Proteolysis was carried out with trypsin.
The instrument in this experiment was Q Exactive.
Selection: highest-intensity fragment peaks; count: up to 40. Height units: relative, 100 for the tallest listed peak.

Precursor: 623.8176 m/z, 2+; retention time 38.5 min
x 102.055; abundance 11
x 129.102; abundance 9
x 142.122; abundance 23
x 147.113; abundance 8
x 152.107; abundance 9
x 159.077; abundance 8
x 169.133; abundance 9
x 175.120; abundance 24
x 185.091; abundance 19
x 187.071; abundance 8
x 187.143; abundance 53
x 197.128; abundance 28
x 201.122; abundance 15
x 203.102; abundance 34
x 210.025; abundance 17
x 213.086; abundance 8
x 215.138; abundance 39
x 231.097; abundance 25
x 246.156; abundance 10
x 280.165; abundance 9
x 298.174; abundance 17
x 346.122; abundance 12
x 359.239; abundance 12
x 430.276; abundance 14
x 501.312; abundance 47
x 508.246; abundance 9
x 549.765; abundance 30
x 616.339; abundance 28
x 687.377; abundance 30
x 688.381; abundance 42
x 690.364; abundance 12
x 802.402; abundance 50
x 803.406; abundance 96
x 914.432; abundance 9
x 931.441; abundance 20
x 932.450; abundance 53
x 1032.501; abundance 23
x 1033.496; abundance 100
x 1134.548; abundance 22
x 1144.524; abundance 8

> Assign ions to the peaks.
175.12 -> y(1) +R | 246.16 -> y(2) +A | 359.24 -> y(3) +L | 430.28 -> y(4) +A | 501.31 -> y(5) +A | 616.34 -> y(6) +D | 687.38 -> y(7) +A | 802.40 -> y(8) +D | 931.44 -> y(9) +E | 1032.50 -> y(10) +T | 215.14 -> b(2) +LT | 197.13 -> b(2)-18 | 298.17 -> b(3)-18 | 187.14 -> a(2) | 159.08 -> internal DA-28 | 185.09 -> internal TT-18 | 187.07 -> internal DA | 203.10 -> internal TT | 213.09 -> internal TE-18 | 231.10 -> internal TE | 346.12 -> internal TED | 102.06 -> imm E

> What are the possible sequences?
LTTEDADAALAR
Reliability: 99%

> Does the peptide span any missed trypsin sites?
Missed sites: 0.

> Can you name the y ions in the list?
y1, y2, y3, y4, y5, y6, y7, y8, y9 and y10.

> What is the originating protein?
3-hydroxybutyryl-CoA dehydrogenase (RAM_46290, A0A9R0P7E9), residues 46 to 57.

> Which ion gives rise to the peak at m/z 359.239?
m/z 359.239 represents y(3), namely the last 3 residues (LAR), charge 1+.